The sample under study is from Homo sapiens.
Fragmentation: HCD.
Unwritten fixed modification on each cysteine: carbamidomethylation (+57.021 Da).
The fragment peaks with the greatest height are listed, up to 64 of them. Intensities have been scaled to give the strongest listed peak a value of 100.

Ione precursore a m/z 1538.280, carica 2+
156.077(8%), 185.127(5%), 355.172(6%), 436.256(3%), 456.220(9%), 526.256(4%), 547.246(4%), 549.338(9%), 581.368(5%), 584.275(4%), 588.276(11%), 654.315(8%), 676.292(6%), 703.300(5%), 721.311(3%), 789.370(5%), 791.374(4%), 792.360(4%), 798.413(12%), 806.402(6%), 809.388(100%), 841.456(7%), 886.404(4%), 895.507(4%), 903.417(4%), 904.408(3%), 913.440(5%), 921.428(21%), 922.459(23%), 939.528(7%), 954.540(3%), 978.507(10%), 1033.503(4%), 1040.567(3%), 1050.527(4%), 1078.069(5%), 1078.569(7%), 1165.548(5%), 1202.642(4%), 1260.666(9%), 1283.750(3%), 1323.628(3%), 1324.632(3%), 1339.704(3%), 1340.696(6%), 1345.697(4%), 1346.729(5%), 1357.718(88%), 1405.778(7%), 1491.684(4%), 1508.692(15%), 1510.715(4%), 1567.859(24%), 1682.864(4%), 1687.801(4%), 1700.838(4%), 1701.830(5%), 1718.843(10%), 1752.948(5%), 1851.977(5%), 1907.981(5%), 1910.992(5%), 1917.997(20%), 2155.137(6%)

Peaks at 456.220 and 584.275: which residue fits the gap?
That is a gap of 128.055, so it matches glutamine (Q) (residue mass 128.059).

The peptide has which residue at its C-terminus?
Residue: histidine (H).

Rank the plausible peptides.
LSSSFGNLDPFGTGQPLPPLQIPQQTAQH (confidence 99%)

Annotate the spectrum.
156.077 y1; 355.172 y3; 436.256 int. QPLP; 456.220 y4; 549.338 int. PPLQI; 584.275 y5; 588.276 int. PFGTGQ; 654.315 int. PQQTAQ; 676.292 b7-NH3; 789.370 b8-NH3; 791.374 y7-H2O; 792.360 y7-NH3; 806.402 b8; 809.388 y7; 903.417 b9-H2O; 904.408 b9-NH3; 921.428 b9; 922.459 y8; 1033.503 y9-NH3; 1050.527 y9; 1078.069 y20++; 1078.569 y20++ M+1; 1165.548 b11; 1260.666 y11; 1323.628 b13; 1324.632 b13 M+1; 1339.704 y12-H2O; 1340.696 y12-NH3; 1357.718 y12; 1491.684 b15-NH3; 1508.692 b15; 1567.859 y14; 1700.838 b17-H2O; 1701.830 b17-NH3; 1718.843 b17; 1752.948 y16; 1910.992 y18; 2155.137 y20

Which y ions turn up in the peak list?
y1, y3, y4, y5, y7, y8, y9, y11, y12, y14, y16, y18 and y20.

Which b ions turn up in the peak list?
b8, b9, b11, b13, b15 and b17.

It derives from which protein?
Protein transport protein Sec31A (SEC31A, O94979), residues 349 to 377.